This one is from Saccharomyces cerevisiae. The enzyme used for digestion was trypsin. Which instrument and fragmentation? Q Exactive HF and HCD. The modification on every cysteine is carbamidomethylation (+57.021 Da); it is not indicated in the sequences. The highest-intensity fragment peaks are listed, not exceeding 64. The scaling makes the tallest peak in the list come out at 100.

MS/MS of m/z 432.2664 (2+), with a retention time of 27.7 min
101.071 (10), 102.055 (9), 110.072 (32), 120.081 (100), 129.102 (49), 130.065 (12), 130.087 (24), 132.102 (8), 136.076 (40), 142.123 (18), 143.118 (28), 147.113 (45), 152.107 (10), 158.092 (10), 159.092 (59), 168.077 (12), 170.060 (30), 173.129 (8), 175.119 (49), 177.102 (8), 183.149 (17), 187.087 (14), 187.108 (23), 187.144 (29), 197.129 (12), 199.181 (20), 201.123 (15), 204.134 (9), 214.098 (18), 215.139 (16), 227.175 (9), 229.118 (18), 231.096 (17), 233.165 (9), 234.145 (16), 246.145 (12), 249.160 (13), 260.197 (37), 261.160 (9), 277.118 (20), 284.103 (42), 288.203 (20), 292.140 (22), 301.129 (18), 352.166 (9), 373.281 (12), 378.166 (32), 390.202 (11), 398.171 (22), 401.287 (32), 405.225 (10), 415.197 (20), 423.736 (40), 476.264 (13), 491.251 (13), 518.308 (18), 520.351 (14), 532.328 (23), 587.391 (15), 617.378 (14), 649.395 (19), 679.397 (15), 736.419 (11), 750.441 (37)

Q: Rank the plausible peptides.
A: LTEFILK, 0.99

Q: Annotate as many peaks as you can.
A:
- 120.081: imm(F)
- 129.102: y1-H2O
- 147.113: y1
- 750.441: y6
- 260.197: y2
- 378.166: internal TEF
- 187.144: a2
- 130.087: y1-NH3
- 649.395: y5
- 215.139: b2
- 520.351: y4
- 491.251: b4
- 197.129: b2-H2O
- 373.281: y3
- 390.202: internal EFI
- 102.055: imm(E)

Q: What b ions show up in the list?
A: b2 and b4.